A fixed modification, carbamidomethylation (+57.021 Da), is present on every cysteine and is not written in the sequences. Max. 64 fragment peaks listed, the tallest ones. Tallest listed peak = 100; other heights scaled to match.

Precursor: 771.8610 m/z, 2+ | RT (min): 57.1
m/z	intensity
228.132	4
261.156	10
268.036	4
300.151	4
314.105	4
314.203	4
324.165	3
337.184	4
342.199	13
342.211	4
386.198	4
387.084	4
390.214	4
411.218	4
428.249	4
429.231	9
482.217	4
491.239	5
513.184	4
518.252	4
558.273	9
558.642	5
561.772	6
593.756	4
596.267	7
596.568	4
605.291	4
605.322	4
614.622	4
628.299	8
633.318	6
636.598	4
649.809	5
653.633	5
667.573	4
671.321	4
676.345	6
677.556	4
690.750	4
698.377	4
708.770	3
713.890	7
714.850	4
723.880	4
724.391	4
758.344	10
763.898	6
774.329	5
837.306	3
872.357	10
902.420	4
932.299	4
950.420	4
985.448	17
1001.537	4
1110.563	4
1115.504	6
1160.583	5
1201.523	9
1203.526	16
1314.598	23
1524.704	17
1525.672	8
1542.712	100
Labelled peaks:
y2 +NK 261.156
y4 +TE 491.239
y5 +H 628.299
y7 +DE 872.357
y8 +L 985.448
y10 +SE 1201.523
y11 +L 1314.598
b3 +DLL 342.199
b4 +S 429.231
b5 +E 558.273
b4-H2O 411.218
a3 314.203
precursor 1542.712
Peptide matches:
#1 DLLSELDEHTENK: confident, 99%
Mods: none
Formula: C64H103N17O27
Monoisotopic mass: 1541.7209 Da
Explained intensity: 47%
Bond coverage: 8 of 12
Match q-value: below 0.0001
Protein: Sentan (SNTN, Q0P561)
Taxon: Bos taurus
Measured neutral mass: 1541.707 Da
Order taken from the database: D1-L2, D7-E8, T10-E11, N12-K13

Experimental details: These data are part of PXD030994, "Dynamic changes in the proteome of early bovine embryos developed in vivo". The sample is from Bos taurus. Protease used: trypsin. The spectra were recorded on timsTOF Pro.